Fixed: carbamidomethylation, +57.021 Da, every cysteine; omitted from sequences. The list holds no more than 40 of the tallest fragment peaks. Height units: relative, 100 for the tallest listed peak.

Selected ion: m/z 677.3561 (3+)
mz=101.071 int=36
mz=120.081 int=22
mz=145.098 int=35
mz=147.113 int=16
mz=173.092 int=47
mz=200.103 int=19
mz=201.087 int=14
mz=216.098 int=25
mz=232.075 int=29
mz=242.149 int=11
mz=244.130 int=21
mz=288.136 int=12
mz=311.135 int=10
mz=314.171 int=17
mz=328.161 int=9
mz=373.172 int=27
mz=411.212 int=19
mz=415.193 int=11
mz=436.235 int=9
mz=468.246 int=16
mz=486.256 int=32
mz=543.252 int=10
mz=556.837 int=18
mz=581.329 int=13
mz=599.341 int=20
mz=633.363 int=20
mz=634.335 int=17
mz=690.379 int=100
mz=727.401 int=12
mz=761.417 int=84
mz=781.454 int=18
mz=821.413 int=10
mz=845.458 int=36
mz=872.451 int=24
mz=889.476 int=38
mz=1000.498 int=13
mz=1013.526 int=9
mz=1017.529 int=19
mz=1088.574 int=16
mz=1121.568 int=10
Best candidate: TAAELLQSQAQQAGGSQTLK, probability 0.99
PTMs: none
Elemental formula: C84H144N26O32
Calculated mass: 2029.0440 Da
Precursor mass error: +1.2 ppm
Share of listed intensity explained: 77%
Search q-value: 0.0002
Measured neutral mass: 2029.046 Da
Stretches of unproven order: T1-A2, S8-Q9, G15-L19
Fragment annotation: 147.113 (y1), 633.363 (y6), 690.379 (y7), 761.417 (y8), 889.476 (y9), 1017.529 (y10), 1088.574 (y11), 173.092 (b2), 244.130 (b3), 373.172 (b4), 486.256 (b5), 599.341 (b6), 727.401 (b7), 1013.526 (b10), 872.451 (y9-17), 436.235 (y9-18^2), 1000.498 (y10-17), 468.246 (b5-18), 581.329 (b6-18), 145.098 (a2), 200.103 (int(QA)), 201.087 (int(AE)), 216.098 (int(QS)), 242.149 (int(LQ)), 314.171 (int(AEL)), 328.161 (int(QAQ)), 415.193 (int(QSQA)), 101.071 (imm(Q))

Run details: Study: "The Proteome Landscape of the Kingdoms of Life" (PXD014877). Automated in-StageTip (PreOmics iST) lysis, reduction and alkylation at 95 °C, trypsin/LysC digestion; eukaryotic peptides fractionated into 8 high-pH reversed-phase fractions; nanoLC on uPAC micropillar columns, label-free DDA on Q Exactive HF-X. Experimental condition: organism: Gallus gallus; fraction: high-pH fraction 7. Enzymatic digestion was performed using trypsin. MS/MS fragmentation: HCD.